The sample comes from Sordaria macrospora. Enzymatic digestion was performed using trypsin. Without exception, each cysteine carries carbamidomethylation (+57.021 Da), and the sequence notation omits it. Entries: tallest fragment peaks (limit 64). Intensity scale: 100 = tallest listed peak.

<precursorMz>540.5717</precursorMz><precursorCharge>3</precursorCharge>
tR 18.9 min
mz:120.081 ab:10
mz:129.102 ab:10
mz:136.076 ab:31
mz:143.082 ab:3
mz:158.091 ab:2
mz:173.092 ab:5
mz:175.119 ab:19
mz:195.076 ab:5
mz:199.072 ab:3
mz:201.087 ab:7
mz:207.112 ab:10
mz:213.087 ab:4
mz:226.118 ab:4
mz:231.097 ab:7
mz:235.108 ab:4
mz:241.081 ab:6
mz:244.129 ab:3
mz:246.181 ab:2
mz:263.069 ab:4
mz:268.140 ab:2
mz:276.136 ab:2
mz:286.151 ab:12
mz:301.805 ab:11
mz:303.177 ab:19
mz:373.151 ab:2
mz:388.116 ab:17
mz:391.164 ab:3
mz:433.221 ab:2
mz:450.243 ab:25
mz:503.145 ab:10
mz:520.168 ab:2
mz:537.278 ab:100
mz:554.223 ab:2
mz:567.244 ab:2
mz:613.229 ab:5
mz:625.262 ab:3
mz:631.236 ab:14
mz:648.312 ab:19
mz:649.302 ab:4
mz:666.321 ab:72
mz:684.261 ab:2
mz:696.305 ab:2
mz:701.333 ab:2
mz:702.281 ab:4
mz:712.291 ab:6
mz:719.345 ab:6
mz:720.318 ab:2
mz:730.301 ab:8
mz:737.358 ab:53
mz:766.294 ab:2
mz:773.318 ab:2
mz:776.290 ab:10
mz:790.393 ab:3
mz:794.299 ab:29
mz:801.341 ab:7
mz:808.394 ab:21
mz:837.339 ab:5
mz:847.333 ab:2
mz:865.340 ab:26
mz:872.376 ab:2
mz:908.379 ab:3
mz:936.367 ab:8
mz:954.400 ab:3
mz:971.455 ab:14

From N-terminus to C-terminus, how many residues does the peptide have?
Number of residues: 13.

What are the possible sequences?
EEM(+15.99)DKYAAESFQR
How sure: 0.99
Runners-up: nothing close

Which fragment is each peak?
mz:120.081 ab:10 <F immonium>
mz:129.102 ab:10 <?>
mz:136.076 ab:31 <Y immonium>
mz:143.082 ab:3 <internal-AA>
mz:158.091 ab:2 <y1-NH3>
mz:173.092 ab:5 <internal-AE-CO>
mz:175.119 ab:19 <y1>
mz:195.076 ab:5 <?>
mz:199.072 ab:3 <?>
mz:201.087 ab:7 <internal-AE>
mz:207.112 ab:10 <internal-YA-CO>
mz:213.087 ab:4 <?>
mz:226.118 ab:4 <?>
mz:231.097 ab:7 <a2>
mz:235.108 ab:4 <internal-YA>
mz:241.081 ab:6 <b2-H2O>
mz:244.129 ab:3 <internal-DK>
mz:246.181 ab:2 <?>
mz:263.069 ab:4 <internal-M(+15.99)D>
mz:268.140 ab:2 <?>
mz:276.136 ab:2 <internal-FQ>
mz:286.151 ab:12 <y2-NH3>
mz:301.805 ab:11 <?>
mz:303.177 ab:19 <y2>
mz:373.151 ab:2 <?>
mz:388.116 ab:17 <b3-H2O>
mz:391.164 ab:3 <internal-M(+15.99)DK>
mz:433.221 ab:2 <y3-NH3>
mz:450.243 ab:25 <y3>
mz:503.145 ab:10 <b4-H2O>
mz:520.168 ab:2 <?>
mz:537.278 ab:100 <y4>
mz:554.223 ab:2 <?>
mz:567.244 ab:2 <?>
mz:613.229 ab:5 <?>
mz:625.262 ab:3 <?>
mz:631.236 ab:14 <b5-H2O>
mz:648.312 ab:19 <y5-H2O>
mz:649.302 ab:4 <?>
mz:666.321 ab:72 <y5>
mz:684.261 ab:2 <?>
mz:696.305 ab:2 <?>
mz:701.333 ab:2 <?>
mz:702.281 ab:4 <?>
mz:712.291 ab:6 <?>
mz:719.345 ab:6 <y6-H2O>
mz:720.318 ab:2 <?>
mz:730.301 ab:8 <?>
mz:737.358 ab:53 <y6>
mz:766.294 ab:2 <?>
mz:773.318 ab:2 <?>
mz:776.290 ab:10 <?>
mz:790.393 ab:3 <?>
mz:794.299 ab:29 <b6-H2O>
mz:801.341 ab:7 <?>
mz:808.394 ab:21 <y7>
mz:837.339 ab:5 <?>
mz:847.333 ab:2 <?>
mz:865.340 ab:26 <b7-H2O>
mz:872.376 ab:2 <?>
mz:908.379 ab:3 <?>
mz:936.367 ab:8 <b8-H2O>
mz:954.400 ab:3 <?>
mz:971.455 ab:14 <y8>

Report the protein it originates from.
3-ketoacyl-CoA thiolase (SMACR_07268, A0A8S8ZS70), residues 189 to 201.

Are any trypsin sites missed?
1, C-terminal to K5.

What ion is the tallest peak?
m/z 537.278 represents y4, namely the last 4 residues (SFQR), charge 1+.

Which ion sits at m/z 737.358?
m/z 737.358: y6, the last 6 residues (AESFQR), charge 1+.